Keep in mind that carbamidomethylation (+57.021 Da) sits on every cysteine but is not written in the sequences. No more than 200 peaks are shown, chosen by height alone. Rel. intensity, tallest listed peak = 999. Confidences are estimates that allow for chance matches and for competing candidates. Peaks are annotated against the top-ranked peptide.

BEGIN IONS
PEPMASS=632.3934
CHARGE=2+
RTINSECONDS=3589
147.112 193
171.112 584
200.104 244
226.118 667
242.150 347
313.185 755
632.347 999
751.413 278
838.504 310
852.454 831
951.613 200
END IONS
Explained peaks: 147.112 y1; 838.504 y8; 951.613 y9; 171.112 b2; 242.150 b3; 313.185 b4; 200.104 int(GAA)
Candidates:
* IGAAIASHALVLK, 90%
Modifications: none | Chemical formula: C58H102N16O15 | Matched intensity: 49% | Cleavages seen: 5 of 12 | From protein: Threonine--tRNA ligase (thrS, A0AAD3X8C7) | Residues: 645-657 | Measured neutral mass: 1262.772 Da

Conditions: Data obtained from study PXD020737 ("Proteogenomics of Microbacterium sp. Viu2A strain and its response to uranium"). Sample source (organism): Microbacterium sp. Conditions of this sample: strain: Viu2A. Digested with trypsin. Data were collected on Q Exactive HF.